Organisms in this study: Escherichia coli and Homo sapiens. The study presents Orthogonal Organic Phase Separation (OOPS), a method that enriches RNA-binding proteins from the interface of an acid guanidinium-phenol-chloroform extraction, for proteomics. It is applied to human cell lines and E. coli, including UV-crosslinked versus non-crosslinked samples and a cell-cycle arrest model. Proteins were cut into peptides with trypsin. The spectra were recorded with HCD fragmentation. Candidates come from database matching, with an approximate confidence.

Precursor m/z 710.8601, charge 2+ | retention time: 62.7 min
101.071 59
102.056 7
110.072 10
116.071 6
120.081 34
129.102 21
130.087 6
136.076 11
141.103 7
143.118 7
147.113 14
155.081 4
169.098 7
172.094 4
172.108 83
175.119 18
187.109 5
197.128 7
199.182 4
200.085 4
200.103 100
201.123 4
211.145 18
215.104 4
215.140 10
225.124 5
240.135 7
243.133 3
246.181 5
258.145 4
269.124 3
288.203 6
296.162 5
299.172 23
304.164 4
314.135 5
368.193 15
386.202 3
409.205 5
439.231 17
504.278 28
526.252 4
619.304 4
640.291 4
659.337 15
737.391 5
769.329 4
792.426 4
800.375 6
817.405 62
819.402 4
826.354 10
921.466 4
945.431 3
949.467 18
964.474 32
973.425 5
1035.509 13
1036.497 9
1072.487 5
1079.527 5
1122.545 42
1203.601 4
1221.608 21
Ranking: {"(+57.02)-AAVSAFPTDSLER": "medium, 70%", "none of these": "very low, 30%"}
What each peak is:
101.071 59 a1
102.056 7 Imm-E
110.072 10 ?
116.071 6 ?
120.081 34 Imm-F
129.102 21 ?
130.087 6 ?
136.076 11 ?
141.103 7 ?
143.118 7 ?
147.113 14 ?
155.081 4 ?
169.098 7 int(VS-H2O)
172.094 4 ?
172.108 83 a2
175.119 18 y1
187.109 5 int(VS)
197.128 7 ?
199.182 4 ?
200.085 4 ?
200.103 100 b2
201.123 4 int(SL)
211.145 18 ?
215.104 4 ?
215.140 10 int(LE-CO)
225.124 5 int(LE-H2O)
240.135 7 int(AVS-H2O)
243.133 3 int(LE)
246.181 5 ?
258.145 4 int(AVS)
269.124 3 ?
288.203 6 ?
296.162 5 ?
299.172 23 b3
304.164 4 y2
314.135 5 int(PTD)
368.193 15 b4-H2O
386.202 3 b4
409.205 5 y7²⁺
439.231 17 b5-H2O
504.278 28 y4
526.252 4 ?
619.304 4 y5
640.291 4 ?
659.337 15 ?
737.391 5 ?
769.329 4 ?
792.426 4 ?
800.375 6 y7-NH3
817.405 62 y7
819.402 4 ?
826.354 10 ?
921.466 4 ?
945.431 3 ?
949.467 18 ?
964.474 32 y8
973.425 5 ?
1035.509 13 y9
1036.497 9 ?
1072.487 5 ?
1079.527 5 ?
1122.545 42 y10
1203.601 4 y11-H2O
1221.608 21 y11